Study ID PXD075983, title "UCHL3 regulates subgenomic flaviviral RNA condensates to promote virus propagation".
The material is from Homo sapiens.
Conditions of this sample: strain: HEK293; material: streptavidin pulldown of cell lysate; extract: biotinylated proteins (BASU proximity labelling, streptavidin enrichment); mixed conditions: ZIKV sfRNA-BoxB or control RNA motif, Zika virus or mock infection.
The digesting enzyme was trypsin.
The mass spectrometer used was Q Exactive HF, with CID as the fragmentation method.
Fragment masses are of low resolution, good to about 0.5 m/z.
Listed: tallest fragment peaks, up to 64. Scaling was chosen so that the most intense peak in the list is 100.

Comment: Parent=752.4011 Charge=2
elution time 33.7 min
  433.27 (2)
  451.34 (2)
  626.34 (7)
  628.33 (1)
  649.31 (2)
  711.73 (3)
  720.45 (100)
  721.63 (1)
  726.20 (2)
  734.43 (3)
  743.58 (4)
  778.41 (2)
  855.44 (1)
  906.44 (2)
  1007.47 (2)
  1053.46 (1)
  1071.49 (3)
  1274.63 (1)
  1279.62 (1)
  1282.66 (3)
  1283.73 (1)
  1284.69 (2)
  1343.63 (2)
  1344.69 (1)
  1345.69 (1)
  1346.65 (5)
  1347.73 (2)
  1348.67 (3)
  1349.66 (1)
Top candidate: [TMTpro]-QSEEQM[Oxidation]K[TMTpro], 90%
PTMs: a TMTpro tag on the N-terminus, oxidation on M6 and a TMTpro tag on K7
Theoretical neutral mass: 1502.7896 Da
Error: -1.3 ppm
Protein match: Probable ATP-dependent RNA helicase DDX20 (DDX20, Q9UHI6)
Observed mass: 1502.788 Da
Stretches of unproven order: S2-E3
Marked peaks: 451.34 y1 | 649.31 b3 | 743.58 p-H2O^2+ | 778.41 b4 | 906.44 b5 | 1071.49 y6